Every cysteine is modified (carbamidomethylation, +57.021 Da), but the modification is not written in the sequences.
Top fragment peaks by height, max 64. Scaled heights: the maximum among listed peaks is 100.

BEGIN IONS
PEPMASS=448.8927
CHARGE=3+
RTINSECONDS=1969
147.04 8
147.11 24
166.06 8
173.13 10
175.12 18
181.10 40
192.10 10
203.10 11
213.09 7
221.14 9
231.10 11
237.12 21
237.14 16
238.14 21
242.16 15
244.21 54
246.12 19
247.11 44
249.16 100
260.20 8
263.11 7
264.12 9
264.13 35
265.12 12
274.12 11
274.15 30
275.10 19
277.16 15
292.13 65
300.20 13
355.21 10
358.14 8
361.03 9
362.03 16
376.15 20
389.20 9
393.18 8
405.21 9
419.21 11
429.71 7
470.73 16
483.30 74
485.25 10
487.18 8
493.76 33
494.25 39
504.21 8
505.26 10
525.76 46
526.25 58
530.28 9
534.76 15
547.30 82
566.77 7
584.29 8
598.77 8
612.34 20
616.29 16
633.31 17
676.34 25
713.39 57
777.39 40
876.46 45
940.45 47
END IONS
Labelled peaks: 147.11 y1 +K, 547.30 y4 +PM[+15.9949]R, 274.15 y4++, 676.34 y5 +E, 777.39 y6 +T, 389.20 y6++, 940.45 y7 +Y, 470.73 y7++, 534.76 y8++ +Q, 616.29 y9++ +Y, 277.16 b2 +LY, 405.21 b3 +Q, 483.30 y4-CH4SO, 530.28 y4-NH3, 242.16 y4-CH4SO++, 612.34 y5-CH4SO, 713.39 y6-CH4SO, 876.46 y7-CH4SO, 525.76 y8-H2O++, 526.25 y8-NH3++, 584.29 y9-CH4SO++, 249.16 a2, 393.18 internal QYT
Suggested sequence: LYQYTEPM[+15.9949]RK
Chance of being right: 99%
Mass error: +1.4 ppm
Share of listed intensity explained: 52%
Backbone bonds with an ion: 7 of 9
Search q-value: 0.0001
Precursor neutral mass: 1343.656 Da
Order not shown by the fragments: P7-R9

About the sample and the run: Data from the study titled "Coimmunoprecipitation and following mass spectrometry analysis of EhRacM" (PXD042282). Sample from Entamoeba histolytica HM-1:IMSS. Conditions of this sample: strain: HM-1:IMSS; material: trophozoites; genotype: empty vector (pEhEx-HA mock); treatment: DSP crosslinking; medium: BIS medium; extract: anti-HA co-immunoprecipitation eluate. The digest was prepared with trypsin. MS used: Orbitrap Fusion Lumos.